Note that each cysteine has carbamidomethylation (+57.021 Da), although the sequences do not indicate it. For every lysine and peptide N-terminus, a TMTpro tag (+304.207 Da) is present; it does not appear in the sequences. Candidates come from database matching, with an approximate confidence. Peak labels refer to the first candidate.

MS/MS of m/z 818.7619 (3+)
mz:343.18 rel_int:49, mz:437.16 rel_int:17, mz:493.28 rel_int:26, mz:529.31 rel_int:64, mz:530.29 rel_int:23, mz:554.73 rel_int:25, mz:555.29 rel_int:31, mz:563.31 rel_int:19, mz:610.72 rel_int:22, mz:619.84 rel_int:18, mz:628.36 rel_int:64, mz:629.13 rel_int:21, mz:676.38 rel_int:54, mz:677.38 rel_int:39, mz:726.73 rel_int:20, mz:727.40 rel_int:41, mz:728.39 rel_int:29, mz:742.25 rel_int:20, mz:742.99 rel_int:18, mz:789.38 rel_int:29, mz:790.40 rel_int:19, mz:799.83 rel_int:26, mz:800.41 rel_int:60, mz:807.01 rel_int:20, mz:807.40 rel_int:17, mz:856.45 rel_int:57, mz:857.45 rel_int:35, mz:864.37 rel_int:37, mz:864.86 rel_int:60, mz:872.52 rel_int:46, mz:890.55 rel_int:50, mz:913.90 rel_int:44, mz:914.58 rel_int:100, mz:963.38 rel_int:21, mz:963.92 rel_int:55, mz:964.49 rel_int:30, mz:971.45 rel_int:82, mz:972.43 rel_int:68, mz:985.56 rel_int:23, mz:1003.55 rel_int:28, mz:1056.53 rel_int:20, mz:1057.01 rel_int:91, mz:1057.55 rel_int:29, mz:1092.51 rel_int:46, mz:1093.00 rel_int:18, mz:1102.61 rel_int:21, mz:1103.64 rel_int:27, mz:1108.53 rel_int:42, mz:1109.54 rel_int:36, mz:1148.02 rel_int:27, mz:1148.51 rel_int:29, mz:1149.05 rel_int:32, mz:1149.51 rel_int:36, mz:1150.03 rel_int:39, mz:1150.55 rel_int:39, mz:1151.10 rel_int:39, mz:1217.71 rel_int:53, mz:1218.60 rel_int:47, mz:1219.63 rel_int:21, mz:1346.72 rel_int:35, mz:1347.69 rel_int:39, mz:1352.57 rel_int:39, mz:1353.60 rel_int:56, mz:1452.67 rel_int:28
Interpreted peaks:
| m/z | ion |
|---|---|
| 343.18 | y3 |
| 529.31 | y5 |
| 628.36 | y6 |
| 727.40 | y7 |
| 856.45 | y8 |
| 971.45 | y9 |
| 1108.53 | y10 |
| 554.73 | y10 2+ |
| 1352.57 | y12 |
| 726.73 | y13 2+ |
| 563.31 | b2 |
| 676.38 | b3 |
| 789.38 | b4 |
| 890.55 | b5 |
| 1003.55 | b6 |
| 1102.61 | b7 |
| 1217.71 | b8 |
| 1346.72 | b9 |
| 742.25 | b10 2+ |
| 800.41 | b11 2+ |
| 864.86 | b12 2+ |
| 913.90 | b13 2+ |
| 963.92 | b14 2+ |
| 1057.01 | b16 2+ |
| 1092.51 | b17 2+ |
| 872.52 | b5-H2O |
| 985.56 | b6-H2O |
| 530.29 | y5 isotope |
| 790.40 | b4 isotope |
| 857.45 | y8 isotope |
| 1109.54 | y10 isotope |
| 1218.60 | b8 isotope |
Possible peptides:
1. EEILTIVDEHDEVVGEAPR [99%]
Mods: only the fixed ones
Precursor mass error: +1.2 ppm
Intensity explained: 58%
Cleavages seen: 15 of 18
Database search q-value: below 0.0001
Source protein: Nudix hydrolase YfcD (KY5_1544, A0A291Q4N5)
Location: 16-34

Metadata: organism=Streptomyces formicae. Sample details: material: whole-cell biomass; medium: SFM agar; time: 5 days growth. The peptides result from digestion with trypsin. Mass spectrometer Orbitrap Eclipse, fragmentation CID. Fragment masses are of low resolution, good to about 0.5 m/z.